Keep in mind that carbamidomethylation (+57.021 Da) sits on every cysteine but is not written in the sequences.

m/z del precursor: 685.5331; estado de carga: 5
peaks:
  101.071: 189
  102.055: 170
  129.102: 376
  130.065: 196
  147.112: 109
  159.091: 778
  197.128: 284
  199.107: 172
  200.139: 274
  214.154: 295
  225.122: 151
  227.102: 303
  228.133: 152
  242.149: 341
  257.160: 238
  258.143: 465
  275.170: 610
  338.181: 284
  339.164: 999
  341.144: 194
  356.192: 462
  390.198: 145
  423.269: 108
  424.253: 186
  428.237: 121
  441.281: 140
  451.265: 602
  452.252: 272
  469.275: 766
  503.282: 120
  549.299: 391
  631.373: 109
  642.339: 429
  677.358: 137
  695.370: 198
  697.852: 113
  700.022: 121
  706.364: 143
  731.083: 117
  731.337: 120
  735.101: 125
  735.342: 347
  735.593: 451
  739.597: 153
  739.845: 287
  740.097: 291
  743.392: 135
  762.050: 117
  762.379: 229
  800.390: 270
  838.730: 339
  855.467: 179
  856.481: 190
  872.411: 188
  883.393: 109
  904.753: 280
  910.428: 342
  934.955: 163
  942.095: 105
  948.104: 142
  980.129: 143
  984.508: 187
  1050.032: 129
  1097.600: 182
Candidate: QLNLPENTDDWTKEDVNQWLESHKIDQK
Assignment confidence: almost certain
Also possible: none in contention
Modified residues: none
Calculated monoisotopic mass: 3422.6379 Da
Matched intensity: 76%
Neutral mass: 3422.629 Da
Order not shown by the fragments: Q1-L2, P5-E6, T12-K13, E14-N17, S22-H23
Fragment assignments:
101.071 → a1
102.055 → immonium E
129.102 → y1-H2O
147.112 → y1
159.091 → immonium W
199.107 → PE-CO internal
200.139 → LN-CO internal
214.154 → a2
225.122 → b2-NH3
227.102 → PE internal
228.133 → LN internal
242.149 → b2
257.160 → y2-H2O
258.143 → y2-NH3
275.170 → y2
338.181 → b3-H2O
339.164 → b3-NH3
341.144 → PEN internal
356.192 → b3
390.198 → y3
428.237 → y7++
441.281 → a4
451.265 → b4-H2O
452.252 → b4-NH3
469.275 → b4
503.282 → y4
549.299 → y9++
631.373 → y5
642.339 → y10++
677.358 → b6-H2O
695.370 → b6
697.852 → y11-NH3++
700.022 → y17+++
706.364 → y11++
762.050 → y18+++
762.379 → y18+++ M+1
800.390 → y19+++
838.730 → y20+++
855.467 → y7
872.411 → y21+++
910.428 → y22+++
934.955 → y15++
984.508 → y8
1097.600 → y9

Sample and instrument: organism=Homo sapiens. Sample conditions: extract: whole proteome; method: triplex SILAC (light/medium/heavy), basic reversed-phase fractionation, Q Exactive; silac mix: light lenalidomide 1 uM, medium lenalidomide 10 uM, heavy DMSO; fraction: 06. Peptides were generated by digestion with trypsin. Fragmentation | HCD.